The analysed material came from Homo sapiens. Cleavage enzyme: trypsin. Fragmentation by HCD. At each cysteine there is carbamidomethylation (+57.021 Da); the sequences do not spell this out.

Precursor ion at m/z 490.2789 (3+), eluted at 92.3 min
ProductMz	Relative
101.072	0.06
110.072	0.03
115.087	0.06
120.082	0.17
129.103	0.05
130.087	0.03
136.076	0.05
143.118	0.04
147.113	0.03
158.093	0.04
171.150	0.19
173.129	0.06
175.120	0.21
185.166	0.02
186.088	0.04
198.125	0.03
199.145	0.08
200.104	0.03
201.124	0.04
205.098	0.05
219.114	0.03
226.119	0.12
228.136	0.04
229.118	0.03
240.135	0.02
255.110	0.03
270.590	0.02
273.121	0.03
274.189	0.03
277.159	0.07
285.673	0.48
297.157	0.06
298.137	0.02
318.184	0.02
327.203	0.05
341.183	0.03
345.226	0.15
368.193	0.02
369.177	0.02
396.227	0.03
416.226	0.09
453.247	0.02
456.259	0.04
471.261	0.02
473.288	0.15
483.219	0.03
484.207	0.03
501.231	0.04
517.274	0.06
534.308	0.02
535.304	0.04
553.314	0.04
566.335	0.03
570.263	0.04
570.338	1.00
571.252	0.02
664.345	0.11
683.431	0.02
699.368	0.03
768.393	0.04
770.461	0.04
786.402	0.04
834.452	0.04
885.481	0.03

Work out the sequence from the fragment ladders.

Since the precursor at m/z 490.2789 has charge 3+, its neutral mass is 1467.815 Da.

We read the y series from the C-terminus, starting from water plus a proton (19.018):
y1 175.120: +156.102 = R
y2 274.189: +99.069 = V
y3 345.226: +71.037 = A
y4 473.288: +128.062 = Q
y5 570.338: +97.050 = P
y6 683.431: +113.093 = L/I
y7 770.461: +87.030 = S
y8 885.481: +115.020 = D
Going from the last y ion to the whole peptide (MH+): 583.34 = a gap, left open

b ions, from the N-terminus, starting at a proton (1.007):
b2 199.145: +198.138 = perhaps V + V
b3 327.203: +128.058 = Q
b5 471.261: +144.058 = a mass that would fit G + S
b7 699.368: +228.107 = a mass that would fit D + L/I, or E + V, or M + P
b8 786.402: +87.034 = S

Joining the ladders at b 471.261 and y 885.481: 113.09 = L/I

Reading, N- to C-terminus: (198.138 Da)Q(144.058 Da)LDSLPQAVR (unresolved stretches are given as masses). Each L may be isoleucine.

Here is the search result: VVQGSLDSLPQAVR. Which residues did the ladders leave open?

VV accounts for the 198.138 gap (calc. 198.137).
GS accounts for the 144.058 gap (calc. 144.053).
Whole peptide: calculated 1467.805 Da, measured 1467.815.

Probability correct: 99%
Fragment assignments: 570.338: y5, 285.673: y5²⁺, 175.120: y1, 171.150: a2, 345.226: y3, 473.288: y4, 226.119: internal PQ, 199.145: b2, 277.159: y5-NH3²⁺, 297.157: internal PQA, 101.072: imm(Q), 173.129: internal SL-CO, 327.203: b3, 228.136: internal VQ, 201.124: internal SL, 456.259: y4-NH3, 768.393: b8-H2O, 553.314: y5-NH3, 770.461: y7, 186.088: internal QG, 786.402: b8, 158.093: y1-NH3, 396.227: internal PQAV, 200.104: internal QA, 274.189: y2, 198.125: internal PQ-CO, 885.481: y8, 566.335: b6-H2O, 255.110: internal QGS-H2O, 273.121: internal QGS, 699.368: b7, 229.118: internal LD, 453.247: b5-H2O, 471.261: b5, 683.431: y6